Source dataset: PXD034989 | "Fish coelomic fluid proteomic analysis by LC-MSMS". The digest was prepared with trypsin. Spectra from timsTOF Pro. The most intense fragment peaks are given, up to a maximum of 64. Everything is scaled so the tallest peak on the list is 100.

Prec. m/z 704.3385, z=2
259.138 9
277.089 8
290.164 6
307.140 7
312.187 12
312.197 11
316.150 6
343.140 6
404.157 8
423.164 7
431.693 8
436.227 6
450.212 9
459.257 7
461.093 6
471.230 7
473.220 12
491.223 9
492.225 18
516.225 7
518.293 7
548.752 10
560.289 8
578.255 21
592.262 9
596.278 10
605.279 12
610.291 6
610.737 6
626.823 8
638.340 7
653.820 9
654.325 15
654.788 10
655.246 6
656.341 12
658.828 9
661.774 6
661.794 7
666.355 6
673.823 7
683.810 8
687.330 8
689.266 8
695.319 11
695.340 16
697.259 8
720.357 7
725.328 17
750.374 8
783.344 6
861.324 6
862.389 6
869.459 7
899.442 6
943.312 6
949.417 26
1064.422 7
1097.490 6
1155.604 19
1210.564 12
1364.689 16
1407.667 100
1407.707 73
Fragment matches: 1407.667 is precursor | 949.417 is y8 | 578.255 is y5 | 725.328 is y6 | 695.340 is precursor-H2O++ | 312.187 is b3 | 605.279 is y10++ | 473.220 is y4-H2O | 548.752 is y9++ | 596.278 is y10-H2O++ | 450.212 is b8-H2O++ | 491.223 is y4 | 653.820 is y11++ | 431.693 is y7++ | 459.257 is b4 | 307.140 is y2 | 899.442 is b8-H2O | 862.389 is y7
Suggested sequence: TPIFSHFSPSC[Carbamidomethyl]K
Confidence: secure, 99%
PTMs: carbamidomethylation on C11
Calculated monoisotopic mass: 1406.6653 Da
Error: -2.0 ppm
Intensity explained: 40%
Backbone bonds with an ion: 9 of 11
Observed mass: 1406.662 Da
Order taken from the database: P9-S10, C11-K12